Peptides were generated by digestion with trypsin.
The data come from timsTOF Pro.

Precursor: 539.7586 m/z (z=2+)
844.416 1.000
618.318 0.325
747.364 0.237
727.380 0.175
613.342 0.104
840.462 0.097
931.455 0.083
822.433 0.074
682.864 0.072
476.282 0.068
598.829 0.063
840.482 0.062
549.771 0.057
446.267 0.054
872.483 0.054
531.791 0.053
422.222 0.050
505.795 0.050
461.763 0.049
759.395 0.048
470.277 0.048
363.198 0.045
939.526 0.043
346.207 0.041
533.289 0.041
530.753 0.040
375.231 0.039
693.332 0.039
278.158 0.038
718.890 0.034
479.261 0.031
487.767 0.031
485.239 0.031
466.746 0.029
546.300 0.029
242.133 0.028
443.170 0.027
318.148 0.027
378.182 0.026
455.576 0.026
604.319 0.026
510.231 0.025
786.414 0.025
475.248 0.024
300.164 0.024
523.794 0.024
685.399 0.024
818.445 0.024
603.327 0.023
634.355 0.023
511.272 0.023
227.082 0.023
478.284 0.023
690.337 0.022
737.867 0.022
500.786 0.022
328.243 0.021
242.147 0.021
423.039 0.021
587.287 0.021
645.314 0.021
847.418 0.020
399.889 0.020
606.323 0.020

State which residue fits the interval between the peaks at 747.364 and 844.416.
The observed gap, 97.052, agrees with the residue mass of proline (P), 97.053.

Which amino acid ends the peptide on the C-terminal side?
That is arginine (R).

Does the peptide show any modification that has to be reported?
Yes. The peptide carries the following: deamidation on Q4.

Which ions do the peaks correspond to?
375.231 (y3), 446.267 (y4), 530.753 (prec-H2O^2), 618.318 (y6), 747.364 (y7), 844.416 (y8), 931.455 (y9)

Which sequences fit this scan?
FSPQ[+0.9840]GDAVTR, high

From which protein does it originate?
D-xylonolactone lactonase (xylC, Q9A9Z1), residues 218 to 227.